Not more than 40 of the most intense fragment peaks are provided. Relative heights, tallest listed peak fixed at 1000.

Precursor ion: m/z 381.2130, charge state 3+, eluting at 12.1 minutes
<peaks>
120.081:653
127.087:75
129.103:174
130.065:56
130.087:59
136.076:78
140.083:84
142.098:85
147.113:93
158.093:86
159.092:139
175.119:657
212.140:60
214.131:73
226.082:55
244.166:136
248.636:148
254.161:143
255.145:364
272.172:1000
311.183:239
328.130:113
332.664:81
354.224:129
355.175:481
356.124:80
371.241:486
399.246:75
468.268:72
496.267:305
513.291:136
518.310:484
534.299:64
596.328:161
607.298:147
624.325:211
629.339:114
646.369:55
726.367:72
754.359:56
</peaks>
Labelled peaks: 120.081: imm(F), 158.093: y1-NH3, 175.119: y1, 214.131: b1, 248.636: b4++, 254.161: y2-H2O, 255.145: y2-NH3, 272.172: y2, 311.183: b2, 354.224: a3, 371.241: y3, 468.268: a4, 496.267: b4, 518.310: y4, 596.328: a5, 607.298: b5-NH3, 624.325: b5, 629.339: y5-NH3, 646.369: y5, 754.359: b6-NH3
Suggested sequence: [Carbamidomethyl]-RPANQFVPR [85%]
Modifications: carbamidomethylation on the N-terminus
Calculated monoisotopic mass: 1140.6152 Da
Precursor error: +1.7 ppm
Share of listed intensity explained: 72%
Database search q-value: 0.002
Protein: Casein kinase II subunit beta (CSNK2B, P67870)

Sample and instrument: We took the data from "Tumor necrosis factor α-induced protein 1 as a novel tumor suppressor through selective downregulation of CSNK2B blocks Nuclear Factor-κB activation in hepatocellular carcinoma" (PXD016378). Biological source: Homo sapiens. Conditions of this sample: strain: MHCC97H; material: cells; genotype: overexpression of Myc-tagged TNFAIP1; treatment: anti-Myc co-immunoprecipitation; extract: anti-Myc pull-down, in-gel tryptic digest. Protease: trypsin. Spectra were acquired by HCD fragmentation; the instrument was Q Exactive HF-X.